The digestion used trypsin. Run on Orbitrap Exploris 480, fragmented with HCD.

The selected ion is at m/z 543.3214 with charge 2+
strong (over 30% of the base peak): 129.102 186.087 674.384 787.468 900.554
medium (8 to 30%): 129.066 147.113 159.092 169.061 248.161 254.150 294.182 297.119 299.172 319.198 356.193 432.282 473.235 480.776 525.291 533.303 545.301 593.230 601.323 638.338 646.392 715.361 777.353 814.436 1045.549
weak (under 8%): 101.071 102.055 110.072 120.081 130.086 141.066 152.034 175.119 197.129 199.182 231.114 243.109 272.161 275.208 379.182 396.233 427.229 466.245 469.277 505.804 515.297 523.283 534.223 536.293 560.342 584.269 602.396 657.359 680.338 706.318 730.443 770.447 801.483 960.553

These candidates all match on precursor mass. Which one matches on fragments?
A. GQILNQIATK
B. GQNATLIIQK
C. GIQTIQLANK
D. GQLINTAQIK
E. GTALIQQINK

A - GQILNQIATK. Matched b and y ion counts: 10 for A, 3 for B, 3 for C, 7 for D and 1 for E.

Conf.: 99%
Fragment annotation: {"b2": 186.087, "y7": 787.468, "y8": 900.554, "y6": 674.384, "y1-H2O": 129.102, "b2-NH3": 169.061, "b3": 299.172, "y1": 147.113, "y3": 319.198, "internal-LNQ": 356.193, "y2": 248.161, "y4": 432.282, "internal-QILN": 469.277, "imm(Q)": 101.071, "y1-NH3": 130.086, "y5": 560.342, "internal-NQ": 243.109, "internal-NQIA": 427.229, "y5-NH3(2+)": 272.161, "y6-NH3": 657.359, "y7-NH3": 770.447, "y9-H2O(2+)": 505.804}